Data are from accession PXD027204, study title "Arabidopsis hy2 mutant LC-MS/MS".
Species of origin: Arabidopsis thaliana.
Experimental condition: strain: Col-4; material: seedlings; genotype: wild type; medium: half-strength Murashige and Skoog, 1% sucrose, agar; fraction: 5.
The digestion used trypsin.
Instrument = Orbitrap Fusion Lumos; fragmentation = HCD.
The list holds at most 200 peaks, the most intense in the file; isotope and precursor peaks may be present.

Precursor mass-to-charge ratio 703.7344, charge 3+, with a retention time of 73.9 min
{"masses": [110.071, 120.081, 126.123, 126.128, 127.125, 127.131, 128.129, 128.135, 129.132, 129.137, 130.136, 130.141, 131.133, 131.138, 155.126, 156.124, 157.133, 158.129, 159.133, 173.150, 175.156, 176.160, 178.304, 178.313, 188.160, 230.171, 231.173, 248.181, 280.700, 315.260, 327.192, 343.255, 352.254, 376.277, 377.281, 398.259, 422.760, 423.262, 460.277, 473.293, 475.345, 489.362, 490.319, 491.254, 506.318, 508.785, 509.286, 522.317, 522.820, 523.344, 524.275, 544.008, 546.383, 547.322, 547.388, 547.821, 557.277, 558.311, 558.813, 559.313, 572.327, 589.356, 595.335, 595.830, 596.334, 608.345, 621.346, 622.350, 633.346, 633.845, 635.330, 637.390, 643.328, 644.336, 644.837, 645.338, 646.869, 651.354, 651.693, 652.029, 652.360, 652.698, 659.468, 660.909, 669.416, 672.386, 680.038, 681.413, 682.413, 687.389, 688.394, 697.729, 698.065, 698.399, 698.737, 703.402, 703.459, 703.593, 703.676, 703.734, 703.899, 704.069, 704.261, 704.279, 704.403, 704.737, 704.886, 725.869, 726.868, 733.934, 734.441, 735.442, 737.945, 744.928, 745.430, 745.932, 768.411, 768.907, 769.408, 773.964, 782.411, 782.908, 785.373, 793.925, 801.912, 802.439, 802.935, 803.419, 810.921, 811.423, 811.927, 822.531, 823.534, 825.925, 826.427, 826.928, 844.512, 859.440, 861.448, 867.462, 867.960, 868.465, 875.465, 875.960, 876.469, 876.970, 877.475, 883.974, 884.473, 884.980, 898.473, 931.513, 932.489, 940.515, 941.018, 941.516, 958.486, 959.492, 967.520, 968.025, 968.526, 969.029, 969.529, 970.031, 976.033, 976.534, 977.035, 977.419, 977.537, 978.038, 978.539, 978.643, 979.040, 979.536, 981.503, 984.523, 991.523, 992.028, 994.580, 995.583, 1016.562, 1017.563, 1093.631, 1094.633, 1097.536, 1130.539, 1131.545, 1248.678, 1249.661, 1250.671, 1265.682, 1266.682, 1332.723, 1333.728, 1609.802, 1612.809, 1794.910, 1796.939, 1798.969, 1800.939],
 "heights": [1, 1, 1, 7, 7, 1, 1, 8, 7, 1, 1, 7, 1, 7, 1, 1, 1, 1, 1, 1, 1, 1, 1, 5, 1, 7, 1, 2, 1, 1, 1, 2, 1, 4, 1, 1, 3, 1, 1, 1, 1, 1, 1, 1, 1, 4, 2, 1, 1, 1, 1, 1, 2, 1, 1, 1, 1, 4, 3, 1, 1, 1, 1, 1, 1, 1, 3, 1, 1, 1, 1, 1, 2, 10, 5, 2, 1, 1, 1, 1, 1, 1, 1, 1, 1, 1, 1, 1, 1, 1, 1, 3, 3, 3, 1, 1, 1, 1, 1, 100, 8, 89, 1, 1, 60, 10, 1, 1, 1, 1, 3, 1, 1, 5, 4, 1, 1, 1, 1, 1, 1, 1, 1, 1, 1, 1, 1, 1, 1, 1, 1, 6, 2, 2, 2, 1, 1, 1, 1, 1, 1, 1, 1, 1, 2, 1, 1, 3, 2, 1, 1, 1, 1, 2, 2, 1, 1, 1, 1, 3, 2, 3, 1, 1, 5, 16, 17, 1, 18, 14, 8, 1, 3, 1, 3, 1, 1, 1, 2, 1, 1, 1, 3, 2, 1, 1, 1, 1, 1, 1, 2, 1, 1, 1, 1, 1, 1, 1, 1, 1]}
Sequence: none found